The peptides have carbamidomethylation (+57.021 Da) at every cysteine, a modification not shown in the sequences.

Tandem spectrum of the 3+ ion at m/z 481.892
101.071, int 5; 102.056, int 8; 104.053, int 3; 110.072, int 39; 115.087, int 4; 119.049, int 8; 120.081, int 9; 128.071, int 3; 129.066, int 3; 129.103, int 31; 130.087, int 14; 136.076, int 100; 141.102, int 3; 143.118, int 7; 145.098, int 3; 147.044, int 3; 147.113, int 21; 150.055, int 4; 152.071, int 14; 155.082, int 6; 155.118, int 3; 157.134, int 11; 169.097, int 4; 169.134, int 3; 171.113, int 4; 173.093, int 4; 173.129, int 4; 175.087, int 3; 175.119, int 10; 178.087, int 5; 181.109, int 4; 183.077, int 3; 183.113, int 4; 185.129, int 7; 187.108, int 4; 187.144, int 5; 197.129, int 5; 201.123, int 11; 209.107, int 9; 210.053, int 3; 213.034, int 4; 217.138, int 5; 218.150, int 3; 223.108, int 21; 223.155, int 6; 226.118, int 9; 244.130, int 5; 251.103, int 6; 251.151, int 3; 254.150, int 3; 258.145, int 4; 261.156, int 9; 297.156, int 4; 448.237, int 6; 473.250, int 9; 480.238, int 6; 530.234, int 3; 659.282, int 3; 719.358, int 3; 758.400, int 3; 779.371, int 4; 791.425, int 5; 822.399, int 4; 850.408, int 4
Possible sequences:
  YSYAHAEITM(ox)NK [0.90]
Formula: C63H94N16O21S; Calculated monoisotopic mass: 1442.6500 Da; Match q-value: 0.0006; Source protein: NADH dehydrogenase [ubiquinone] flavoprotein 3, mitochondrial (nduv-3, Q95XG6); Position in protein: 53-64; Protein's organism: Caenorhabditis elegans
Interpreted peaks: 136.076 imm Y, 110.072 imm H, 129.103 y1-H2O+, 147.113 y1+, 223.108 a2+, 130.087 y1-NH3+, 261.156 y2+, 102.056 imm E, 480.238 y8++, 448.237 y8-CH4SO++, 251.103 b2+, 244.130 y2-NH3+, 822.399 y7+, 104.053 imm M, 758.400 y7-CH4SO+

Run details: The study covers Caenorhabditis elegans and Homo sapiens. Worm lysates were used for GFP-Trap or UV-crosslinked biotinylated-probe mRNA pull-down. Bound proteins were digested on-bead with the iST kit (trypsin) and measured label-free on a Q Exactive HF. Protease: trypsin. Acquisition details: instrument Q Exactive HF, fragmentation HCD.